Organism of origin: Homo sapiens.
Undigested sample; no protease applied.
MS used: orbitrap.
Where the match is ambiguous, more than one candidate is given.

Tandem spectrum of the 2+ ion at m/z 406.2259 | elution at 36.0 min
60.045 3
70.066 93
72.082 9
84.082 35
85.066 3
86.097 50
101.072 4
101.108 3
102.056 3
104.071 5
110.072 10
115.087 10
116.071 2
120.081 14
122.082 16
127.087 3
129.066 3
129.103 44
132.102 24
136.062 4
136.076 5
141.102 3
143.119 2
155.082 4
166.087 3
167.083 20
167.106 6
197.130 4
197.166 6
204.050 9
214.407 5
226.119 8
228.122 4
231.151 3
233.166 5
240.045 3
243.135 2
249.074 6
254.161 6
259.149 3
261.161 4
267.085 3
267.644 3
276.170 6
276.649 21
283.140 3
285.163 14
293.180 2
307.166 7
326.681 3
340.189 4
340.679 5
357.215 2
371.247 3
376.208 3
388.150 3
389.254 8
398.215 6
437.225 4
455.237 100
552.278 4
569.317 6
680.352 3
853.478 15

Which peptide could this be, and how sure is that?
RPGSGPQL - good, 90%

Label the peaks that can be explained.
y1 (132.102) | y3 (357.215) | b2 (254.161) | b4 (398.215) | b5 (455.237) | b5++ (228.122) | b6++ (276.649) | b7 (680.352) | b7++ (340.679) | y2-NH3 (243.135) | y3-NH3 (340.189) | b5-H2O (437.225) | b6-H2O++ (267.644) | int. PG-CO (127.087) | int. PG (155.082) | int. PQ (226.119) | int. GPQ (283.140) | imm S (60.045) | imm P (70.066) | imm L/I (86.097) | imm Q (101.072)